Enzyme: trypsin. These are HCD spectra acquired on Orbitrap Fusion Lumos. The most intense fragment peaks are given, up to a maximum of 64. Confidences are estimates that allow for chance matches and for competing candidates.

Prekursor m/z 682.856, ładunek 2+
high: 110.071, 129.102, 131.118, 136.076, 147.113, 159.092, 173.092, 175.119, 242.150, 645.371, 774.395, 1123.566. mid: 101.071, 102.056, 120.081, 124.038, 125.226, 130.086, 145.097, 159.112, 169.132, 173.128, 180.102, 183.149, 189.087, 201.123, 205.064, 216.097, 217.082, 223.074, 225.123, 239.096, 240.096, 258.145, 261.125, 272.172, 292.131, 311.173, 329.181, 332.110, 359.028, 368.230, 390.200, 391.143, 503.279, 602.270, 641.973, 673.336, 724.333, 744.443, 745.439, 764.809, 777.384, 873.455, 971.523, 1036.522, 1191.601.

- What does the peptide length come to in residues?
  12 residues in total.

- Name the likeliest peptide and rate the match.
  IQSYVGDVLNEK
Confidence: 99%

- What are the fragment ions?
  147.113 y(1); 390.200 y(3); 503.279 y(4); 774.395 y(7); 873.455 y(8); 1036.522 y(9); 1123.566 y(10); 242.150 b(2); 329.181 b(3); 129.102 y(1)-H2O; 130.086 y(1)-NH3; 258.145 y(2)-H2O; 225.123 b(2)-NH3; 311.173 b(3)-H2O; 101.071 Q immonium; 102.056 E immonium; 136.076 Y immonium

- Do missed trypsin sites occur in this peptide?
  The peptide contains none.

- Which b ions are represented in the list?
  b2 and b3.